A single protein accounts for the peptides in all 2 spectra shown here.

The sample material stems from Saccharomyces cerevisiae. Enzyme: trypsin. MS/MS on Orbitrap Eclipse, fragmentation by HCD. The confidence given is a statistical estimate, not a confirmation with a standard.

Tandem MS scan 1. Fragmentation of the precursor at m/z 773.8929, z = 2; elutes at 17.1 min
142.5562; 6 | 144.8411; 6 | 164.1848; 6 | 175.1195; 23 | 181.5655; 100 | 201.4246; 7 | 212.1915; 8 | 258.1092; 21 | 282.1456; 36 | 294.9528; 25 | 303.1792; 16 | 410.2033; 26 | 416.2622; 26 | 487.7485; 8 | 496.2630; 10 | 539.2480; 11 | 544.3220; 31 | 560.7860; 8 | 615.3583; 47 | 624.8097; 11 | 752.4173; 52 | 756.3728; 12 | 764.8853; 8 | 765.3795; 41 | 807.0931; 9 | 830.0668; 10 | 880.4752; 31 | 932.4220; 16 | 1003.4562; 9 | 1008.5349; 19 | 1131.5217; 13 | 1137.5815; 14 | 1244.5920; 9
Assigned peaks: 752.4173: y6 | 615.3583: y5 | 765.3795: parent-NH3++ | 282.1456: b2 | 880.4752: y7 | 544.3220: y4 | 410.2033: b3 | 416.2622: y3 | 175.1195: y1 | 258.1092: int. QE | 1008.5349: y8 | 303.1792: y2 | 932.4220: b7 | 1137.5815: y9 | 1131.5217: b9 | 624.8097: y10-NH3++ | 539.2480: b4 | 496.2630: y8-NH3++ | 1244.5920: b10 | 1003.4562: b8 | 764.8853: parent-H2O++ | 560.7860: y9-NH3++
Best hit: (pyro)-QK(ac)QEQQHAQLQR (99%)

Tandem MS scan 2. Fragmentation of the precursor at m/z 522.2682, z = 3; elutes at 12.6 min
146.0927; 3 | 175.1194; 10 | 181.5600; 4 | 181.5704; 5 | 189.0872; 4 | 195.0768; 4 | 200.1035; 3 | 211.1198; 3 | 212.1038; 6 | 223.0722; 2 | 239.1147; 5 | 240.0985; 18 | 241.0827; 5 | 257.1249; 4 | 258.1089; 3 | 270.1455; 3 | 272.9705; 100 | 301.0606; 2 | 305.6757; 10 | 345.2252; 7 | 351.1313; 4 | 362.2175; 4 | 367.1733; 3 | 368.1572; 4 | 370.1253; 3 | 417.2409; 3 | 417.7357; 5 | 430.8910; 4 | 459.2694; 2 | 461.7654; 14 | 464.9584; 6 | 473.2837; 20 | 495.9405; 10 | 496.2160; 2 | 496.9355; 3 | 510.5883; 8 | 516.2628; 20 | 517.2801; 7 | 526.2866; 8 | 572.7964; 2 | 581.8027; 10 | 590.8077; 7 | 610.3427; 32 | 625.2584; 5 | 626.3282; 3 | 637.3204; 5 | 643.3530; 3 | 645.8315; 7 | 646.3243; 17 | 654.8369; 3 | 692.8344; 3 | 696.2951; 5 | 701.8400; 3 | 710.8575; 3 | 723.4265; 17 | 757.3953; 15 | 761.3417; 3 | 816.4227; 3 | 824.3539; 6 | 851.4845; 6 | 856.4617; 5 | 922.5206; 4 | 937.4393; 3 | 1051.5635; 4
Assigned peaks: 610.3427: y4 | 473.2837: y3 | 516.2628: parent-H2O+++ | 240.0985: b2-NH3 | 646.3243: y10-NH3++ | 723.4265: y5 | 461.7654: y7++ | 175.1194: y1 | 305.6757: y4++ | 581.8027: y9-H2O++ | 526.2866: y8++ | 345.2252: y2 | 645.8315: y10-H2O++ | 517.2801: y8-H2O++ | 590.8077: y9++ | 824.3539: b7-H2O | 851.4845: y6 | 696.2951: b6-H2O | 239.1147: b2-H2O | 625.2584: b5-H2O | 417.7357: y6-NH3++ | 362.2175: y5++ | 1051.5635: y8 | 257.1249: b2 | 922.5206: y7 | 368.1572: b3-NH3 | 654.8369: y10++ | 367.1733: b3-H2O | 258.1089: int. QE | 200.1035: int. AQ | 937.4393: b8-H2O | 496.2160: b4-H2O
Best hit: QQQEEAQLHQK(ac)R (99%)

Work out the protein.
Epsin-2 (ENT2, Q05785).

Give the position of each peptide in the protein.
QKQEQQHAQLQR (357-368), QQQEEAQLHQKR (388-399).

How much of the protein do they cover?
The covered part amounts to 24 of 613 residues (4%).